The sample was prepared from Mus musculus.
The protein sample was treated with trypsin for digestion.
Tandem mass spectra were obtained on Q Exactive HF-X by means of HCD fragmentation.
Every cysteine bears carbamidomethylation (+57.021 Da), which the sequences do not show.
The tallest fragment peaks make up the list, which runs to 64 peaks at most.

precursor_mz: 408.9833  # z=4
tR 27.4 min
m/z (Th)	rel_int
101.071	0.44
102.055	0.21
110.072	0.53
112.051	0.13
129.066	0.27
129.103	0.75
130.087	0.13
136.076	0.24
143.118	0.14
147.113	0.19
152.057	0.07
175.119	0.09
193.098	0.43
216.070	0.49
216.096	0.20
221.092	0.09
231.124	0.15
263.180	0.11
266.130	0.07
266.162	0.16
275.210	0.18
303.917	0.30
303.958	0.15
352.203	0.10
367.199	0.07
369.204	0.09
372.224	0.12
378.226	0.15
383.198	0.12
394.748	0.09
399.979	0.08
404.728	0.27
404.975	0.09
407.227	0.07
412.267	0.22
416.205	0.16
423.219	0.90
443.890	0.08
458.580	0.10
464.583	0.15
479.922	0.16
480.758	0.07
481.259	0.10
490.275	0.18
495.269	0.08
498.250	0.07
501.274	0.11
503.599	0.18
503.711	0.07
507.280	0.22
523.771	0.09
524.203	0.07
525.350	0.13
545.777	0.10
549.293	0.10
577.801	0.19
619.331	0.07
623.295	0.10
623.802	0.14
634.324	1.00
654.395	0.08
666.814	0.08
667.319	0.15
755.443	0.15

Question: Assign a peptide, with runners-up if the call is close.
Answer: IKHQEELTELHKK
Confidence: 0.99

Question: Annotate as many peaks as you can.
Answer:
imm. Q	101.071
imm. E	102.055
imm. H	110.072
y1-H2O	129.103
y1-NH3	130.087
y1	147.113
y4²⁺	263.180
y2	275.210
y6²⁺	378.226
b6²⁺	383.198
p-NH3⁴⁺	404.728
p-NH3⁴⁺ isotope	404.975
y3	412.267
y11³⁺	464.583
b8-H2O²⁺	481.259
b4-NH3	490.275
y12³⁺	507.280
y4	525.350
b9-H2O²⁺	545.777
y5	654.395
y6	755.443

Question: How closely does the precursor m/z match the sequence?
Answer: Since the calculated m/z is 408.9822, the error works out to +2.8 ppm.

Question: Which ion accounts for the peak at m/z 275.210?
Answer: m/z 275.210 = y2; the last 2 residues (KK), charge 1+.

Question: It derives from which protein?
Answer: Autophagy-related protein 16-1 (Atg16l1, Q8C0J2), residues 90 to 102.

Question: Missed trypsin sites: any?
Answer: n = 2; after K2 and K12.